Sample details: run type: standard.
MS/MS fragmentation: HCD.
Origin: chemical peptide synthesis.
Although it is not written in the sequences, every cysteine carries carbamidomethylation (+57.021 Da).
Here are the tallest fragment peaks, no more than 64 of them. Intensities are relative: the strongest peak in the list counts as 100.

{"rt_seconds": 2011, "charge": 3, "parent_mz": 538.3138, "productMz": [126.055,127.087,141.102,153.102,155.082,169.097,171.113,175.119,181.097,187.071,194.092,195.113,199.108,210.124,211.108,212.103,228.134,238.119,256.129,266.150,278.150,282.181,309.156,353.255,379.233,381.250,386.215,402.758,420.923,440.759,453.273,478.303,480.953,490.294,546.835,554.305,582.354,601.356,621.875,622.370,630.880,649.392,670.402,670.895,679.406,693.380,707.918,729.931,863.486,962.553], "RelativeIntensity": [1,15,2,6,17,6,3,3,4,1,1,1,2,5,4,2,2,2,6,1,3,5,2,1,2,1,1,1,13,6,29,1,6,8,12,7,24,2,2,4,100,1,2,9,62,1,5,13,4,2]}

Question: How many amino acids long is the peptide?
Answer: 17 amino acid residues.

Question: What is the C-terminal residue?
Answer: The residue is arginine (R).

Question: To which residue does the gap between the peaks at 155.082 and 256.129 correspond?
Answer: That is a gap of 101.047, so it matches threonine (T) (residue mass 101.048).

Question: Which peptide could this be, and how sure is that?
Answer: GPTPPALVGIRPAGPGR - 99%

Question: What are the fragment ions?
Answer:
- y1, 175.119
- y4, 386.215
- y6, 554.305
- y9++, 440.759
- y10++, 490.294
- y11++, 546.835
- y12++, 582.354
- y13++, 630.880
- y14++, 679.406
- y14+++, 453.273
- y15++, 729.931
- b2, 155.082
- b3, 256.129
- y7-NH3, 693.380
- y9-NH3, 863.486
- y10-NH3, 962.553
- y13-NH3++, 622.370
- y14-NH3++, 670.895
- b3-H2O, 238.119
- a2, 127.087
- a3, 228.134
- int(PA-CO), 141.102
- int(PA), 169.097
- int(GI), 171.113
- int(PT-H2O), 181.097
- int(PP), 195.113
- int(PT), 199.108
- int(GPG), 212.103
- int(PPA), 266.150
- int(PAL), 282.181
- int(PPAL), 379.233
- int(PALV), 381.250
- int(PPALV), 478.303